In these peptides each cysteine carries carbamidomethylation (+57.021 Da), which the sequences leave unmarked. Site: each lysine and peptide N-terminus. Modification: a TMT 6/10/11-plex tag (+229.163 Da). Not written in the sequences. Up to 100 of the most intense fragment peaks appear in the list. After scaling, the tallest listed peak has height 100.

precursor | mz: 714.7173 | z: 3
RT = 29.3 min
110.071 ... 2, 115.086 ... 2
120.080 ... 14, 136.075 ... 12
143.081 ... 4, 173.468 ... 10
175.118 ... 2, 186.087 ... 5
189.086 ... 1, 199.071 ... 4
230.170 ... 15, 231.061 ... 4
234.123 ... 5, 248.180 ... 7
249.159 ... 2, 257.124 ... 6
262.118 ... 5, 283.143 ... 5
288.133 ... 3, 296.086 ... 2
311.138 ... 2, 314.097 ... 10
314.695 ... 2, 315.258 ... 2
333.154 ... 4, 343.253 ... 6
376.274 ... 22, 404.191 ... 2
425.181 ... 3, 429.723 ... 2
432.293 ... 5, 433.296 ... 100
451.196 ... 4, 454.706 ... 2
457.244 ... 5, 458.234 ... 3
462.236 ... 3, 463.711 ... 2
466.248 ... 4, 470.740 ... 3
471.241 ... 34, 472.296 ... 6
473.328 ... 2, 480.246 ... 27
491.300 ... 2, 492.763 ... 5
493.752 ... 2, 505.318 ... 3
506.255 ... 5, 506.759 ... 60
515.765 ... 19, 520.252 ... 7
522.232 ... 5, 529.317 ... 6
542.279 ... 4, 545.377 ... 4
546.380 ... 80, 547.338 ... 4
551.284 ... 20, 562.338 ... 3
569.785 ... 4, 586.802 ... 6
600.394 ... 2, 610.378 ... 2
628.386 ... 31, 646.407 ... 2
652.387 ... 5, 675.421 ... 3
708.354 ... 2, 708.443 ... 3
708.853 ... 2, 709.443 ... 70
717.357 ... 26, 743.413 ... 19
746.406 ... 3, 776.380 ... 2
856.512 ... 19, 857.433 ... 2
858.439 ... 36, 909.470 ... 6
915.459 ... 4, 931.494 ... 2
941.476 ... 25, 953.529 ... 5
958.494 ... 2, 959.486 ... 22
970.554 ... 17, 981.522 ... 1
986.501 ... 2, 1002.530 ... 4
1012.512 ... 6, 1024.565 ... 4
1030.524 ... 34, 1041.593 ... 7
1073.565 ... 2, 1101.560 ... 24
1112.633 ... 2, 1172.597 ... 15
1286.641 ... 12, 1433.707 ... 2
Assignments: 376.27 -> y1 +K, 433.30 -> y2 +G, 546.38 -> y3 +L, 709.44 -> y4 +Y, 856.51 -> y5 +F, 970.55 -> y6 +N, 1041.59 -> y7 +A, 1112.63 -> y8 +A, 343.25 -> b1 +I, 472.30 -> b2 +E, 529.32 -> b3 +G, 628.39 -> b4 +V, 743.41 -> b5 +D, 858.44 -> b6 +D, 959.49 -> b7 +T, 1030.52 -> b8 +A, 1101.56 -> b9 +A, 1172.60 -> b10 +A, 1286.64 -> b11 +N, 1433.71 -> b12 +F, 953.53 -> y6-NH3, 1024.57 -> y7-NH3, 610.38 -> b4-H2O, 941.48 -> b7-H2O, 1012.51 -> b8-H2O, 315.26 -> a1, 600.39 -> a4, 931.49 -> a7, 1002.53 -> a8, 1073.57 -> a9, 115.09 -> int(AA-CO), 143.08 -> int(AA), 186.09 -> int(AN), 231.06 -> int(DD), 234.12 -> int(NF-CO), 257.12 -> int(AAN), 262.12 -> int(NF), 283.14 -> int(FY-CO), 311.14 -> int(FY), 333.15 -> int(ANF), 404.19 -> int(AANF), 425.18 -> int(NFY), 120.08 -> F immonium, 136.08 -> Y immonium, 230.17 -> cleaved tag
Proposed peptide: IEGVDDTAAANFYLGK, 99%
Monoisotopic mass: 2141.1410 Da
Bonds covered: 15 of 15
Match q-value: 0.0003
Neutral mass: 2141.130 Da
Order not shown by the fragments: none

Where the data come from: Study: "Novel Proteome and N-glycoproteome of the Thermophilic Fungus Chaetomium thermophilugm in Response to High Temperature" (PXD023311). Taxon: Thermochaetoides thermophila. The sample: strain: CGMCC 3.17990; material: mycelium; medium: CCM medium; time: 3 days growth; temperature: 30, 50 and 55 °C mixed in one TMT set; fraction: 8. The digesting enzyme was trypsin. Instrument: Q Exactive Plus, HCD.